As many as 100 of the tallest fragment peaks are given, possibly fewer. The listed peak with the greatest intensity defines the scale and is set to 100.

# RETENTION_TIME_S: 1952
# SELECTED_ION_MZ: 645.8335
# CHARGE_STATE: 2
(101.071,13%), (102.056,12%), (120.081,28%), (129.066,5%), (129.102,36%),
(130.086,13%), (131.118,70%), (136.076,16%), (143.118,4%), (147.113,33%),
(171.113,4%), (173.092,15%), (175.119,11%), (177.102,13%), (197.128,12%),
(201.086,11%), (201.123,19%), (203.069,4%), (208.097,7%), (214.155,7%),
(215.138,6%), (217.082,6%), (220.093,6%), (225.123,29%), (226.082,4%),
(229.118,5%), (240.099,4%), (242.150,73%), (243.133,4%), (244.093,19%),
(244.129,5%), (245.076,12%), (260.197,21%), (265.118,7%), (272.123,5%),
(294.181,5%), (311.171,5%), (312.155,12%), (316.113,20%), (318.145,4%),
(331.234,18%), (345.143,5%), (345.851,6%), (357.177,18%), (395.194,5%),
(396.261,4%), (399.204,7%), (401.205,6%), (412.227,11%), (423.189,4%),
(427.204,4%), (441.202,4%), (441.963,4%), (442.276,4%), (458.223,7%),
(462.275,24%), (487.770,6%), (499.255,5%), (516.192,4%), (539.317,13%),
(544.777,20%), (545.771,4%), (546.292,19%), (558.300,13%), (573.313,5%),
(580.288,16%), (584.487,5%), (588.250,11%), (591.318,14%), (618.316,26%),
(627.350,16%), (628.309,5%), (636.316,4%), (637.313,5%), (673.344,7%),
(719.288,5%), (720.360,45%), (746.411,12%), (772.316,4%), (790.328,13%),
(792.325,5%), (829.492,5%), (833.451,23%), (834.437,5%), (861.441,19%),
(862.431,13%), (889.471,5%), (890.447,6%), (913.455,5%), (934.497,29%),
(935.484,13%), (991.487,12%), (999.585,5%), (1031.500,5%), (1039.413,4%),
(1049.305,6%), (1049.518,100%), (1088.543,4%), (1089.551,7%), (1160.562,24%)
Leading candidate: LQDTIEEMALK
Certainty: very high, 99%
Alternatives: none
Modified residues: none; Chemical formula: C55H95N13O20S; Theoretical neutral mass: 1289.6537 Da; Matched intensity: 42%; Bonds covered: 9 of 10; Precursor neutral mass: 1289.652 Da; Residues the ladder does not order: L1-Q2
Fragment ions: 101.071 [imm(Q)] | 102.056 [imm(E)] | 129.102 [y1-18] | 130.086 [y1-17] | 147.113 [y1] | 214.155 [a2] | 225.123 [b2-17] | 242.150 [b2] | 260.197 [y2] | 331.234 [y3] | 345.143 [int. QDT] | 357.177 [b3] | 441.202 [b4-17] | 458.223 [b4] | 462.275 [y4] | 580.288 [y10-18(2+)] | 591.318 [y5] | 720.360 [y6] | 833.451 [y7] | 934.497 [y8] | 1031.500 [y9-18] | 1049.518 [y9]

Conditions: Species of origin: Homo sapiens. Experimental condition: run type: fraction series; strain: Hep3B; material: cells; health: hepatocellular carcinoma; method: Q Exactive, data-dependent LC-MS/MS; fraction: fraction 1. Fragmentation was done with HCD.